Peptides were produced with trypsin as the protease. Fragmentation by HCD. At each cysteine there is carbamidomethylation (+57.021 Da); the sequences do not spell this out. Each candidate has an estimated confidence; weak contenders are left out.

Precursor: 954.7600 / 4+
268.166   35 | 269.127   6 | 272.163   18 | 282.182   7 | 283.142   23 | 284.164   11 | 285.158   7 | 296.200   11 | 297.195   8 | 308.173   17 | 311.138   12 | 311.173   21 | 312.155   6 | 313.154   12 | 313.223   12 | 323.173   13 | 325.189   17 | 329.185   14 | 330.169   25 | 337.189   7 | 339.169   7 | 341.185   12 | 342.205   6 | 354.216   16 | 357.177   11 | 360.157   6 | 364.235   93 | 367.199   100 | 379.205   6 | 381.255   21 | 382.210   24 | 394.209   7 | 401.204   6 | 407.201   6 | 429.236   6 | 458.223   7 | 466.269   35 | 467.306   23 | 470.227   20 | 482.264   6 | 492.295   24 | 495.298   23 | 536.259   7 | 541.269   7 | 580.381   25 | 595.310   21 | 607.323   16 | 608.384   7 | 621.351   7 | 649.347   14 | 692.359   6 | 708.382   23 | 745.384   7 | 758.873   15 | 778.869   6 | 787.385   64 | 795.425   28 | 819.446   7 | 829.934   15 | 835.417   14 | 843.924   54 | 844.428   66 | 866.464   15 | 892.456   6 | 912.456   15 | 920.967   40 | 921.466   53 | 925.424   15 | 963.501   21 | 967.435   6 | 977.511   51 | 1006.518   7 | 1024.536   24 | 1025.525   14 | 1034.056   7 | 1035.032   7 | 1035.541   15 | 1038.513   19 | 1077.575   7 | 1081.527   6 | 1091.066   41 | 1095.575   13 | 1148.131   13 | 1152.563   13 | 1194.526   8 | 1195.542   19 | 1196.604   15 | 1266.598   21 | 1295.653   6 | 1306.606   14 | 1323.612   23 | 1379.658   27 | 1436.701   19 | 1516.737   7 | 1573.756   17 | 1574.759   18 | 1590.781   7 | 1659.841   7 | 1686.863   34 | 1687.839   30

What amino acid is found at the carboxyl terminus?
K, that is, lysine.

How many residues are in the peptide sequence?
Residues: 38.

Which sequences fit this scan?
LHIQDTCGINNLHGIPGIIGGIVGAVTAASASLEVYGK, 99%

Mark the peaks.
367.199	y3
466.269	y4
595.310	y5
708.382	y6
795.425	y7
866.464	y8
1024.536	y10
1095.575	y11
1196.604	y12
364.235	b3
492.295	b4
607.323	b5
925.424	b8
1038.513	b9
1152.563	b10
1266.598	b11
1379.658	b12
1516.737	b13
758.873	b13^2
1573.756	b14
787.385	b14^2
1686.863	b15
843.924	b15^2
892.456	b16^2
920.967	b17^2
977.511	b18^2
1034.056	b19^2
1091.066	b21^2
1006.518	y10-H2O
1077.575	y11-H2O
778.869	b14-NH3^2
835.417	b15-NH3^2
912.456	b17-NH3^2
1025.525	b19-NH3^2
268.166	int. GIP
272.163	int. AVT
285.158	int. GIN
308.173	int. LHG
312.155	int. SLE-H2O
325.189	int. GIPG
329.185	int. GAVT
330.169	int. SLE
342.205	int. LEV
357.177	int. IQD
401.204	int. ASLE
429.236	int. SLEV
495.298	int. PGIIGG
844.428	b15^2+i
921.466	b17^2+i
1574.759	b14+i

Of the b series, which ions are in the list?
b3, b4, b5, b8, b9, b10, b11, b12, b13, b14, b15, b16, b17, b18, b19 and b21.

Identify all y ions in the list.
y3, y4, y5, y6, y7, y8, y10, y11 and y12.

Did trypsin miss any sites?
It has none.

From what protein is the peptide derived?
Ammonium transporter Rh type C (RHCG, Q9UBD6), residues 332 to 369.